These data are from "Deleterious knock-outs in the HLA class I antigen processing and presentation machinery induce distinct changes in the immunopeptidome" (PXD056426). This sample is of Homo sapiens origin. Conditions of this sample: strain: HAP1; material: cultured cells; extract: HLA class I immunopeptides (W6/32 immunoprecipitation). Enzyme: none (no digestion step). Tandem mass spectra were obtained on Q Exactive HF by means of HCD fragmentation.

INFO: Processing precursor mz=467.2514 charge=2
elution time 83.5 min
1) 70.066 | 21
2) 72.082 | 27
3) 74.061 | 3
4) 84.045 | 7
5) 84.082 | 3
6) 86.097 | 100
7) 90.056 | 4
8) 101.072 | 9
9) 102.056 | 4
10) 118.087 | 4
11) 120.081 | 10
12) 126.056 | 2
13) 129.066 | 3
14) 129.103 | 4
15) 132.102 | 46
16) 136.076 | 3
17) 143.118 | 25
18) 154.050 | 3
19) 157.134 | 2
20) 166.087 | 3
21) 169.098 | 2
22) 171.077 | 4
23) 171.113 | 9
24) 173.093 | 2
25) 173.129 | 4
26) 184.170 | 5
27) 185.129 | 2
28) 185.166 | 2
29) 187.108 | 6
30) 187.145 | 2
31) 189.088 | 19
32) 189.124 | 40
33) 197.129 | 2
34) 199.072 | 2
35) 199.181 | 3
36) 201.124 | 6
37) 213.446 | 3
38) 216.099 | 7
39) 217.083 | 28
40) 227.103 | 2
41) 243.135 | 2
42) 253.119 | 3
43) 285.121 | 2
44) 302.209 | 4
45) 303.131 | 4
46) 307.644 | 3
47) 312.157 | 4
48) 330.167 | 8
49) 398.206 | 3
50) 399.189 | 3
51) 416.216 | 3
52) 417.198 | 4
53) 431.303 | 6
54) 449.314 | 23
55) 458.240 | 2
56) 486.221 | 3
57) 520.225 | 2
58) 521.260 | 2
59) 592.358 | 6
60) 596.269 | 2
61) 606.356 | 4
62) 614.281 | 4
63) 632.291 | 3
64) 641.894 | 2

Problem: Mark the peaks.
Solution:
y1 +L	132.102
y2 +G	189.124
y3 +L	302.209
b2 +SE	217.083
b3 +L	330.167
b4 +S	417.198
b6 +SQ	632.291
y2-H2O	171.113
b2-H2O	199.072
b3-H2O	312.157
b4-H2O	399.189
b5-H2O	486.221
b6-H2O	614.281
a2	189.088
precursor-H2O^2	458.240
int(LS-CO)	173.129
int(LS)	201.124
int(SQ)	216.099
int(EL)	243.135
int(SSQ-H2O)	285.121
int(SSQ)	303.131
int(LSSQ)	416.216
immonium E-H2O	84.045
immonium L/I	86.097
immonium Q	101.072
immonium E	102.056

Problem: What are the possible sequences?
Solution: SELSSQLGL
Assignment confidence: confident, 99%

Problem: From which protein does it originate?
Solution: TOX high mobility group box family member 4 (TOX4, O94842), residues 147 to 155.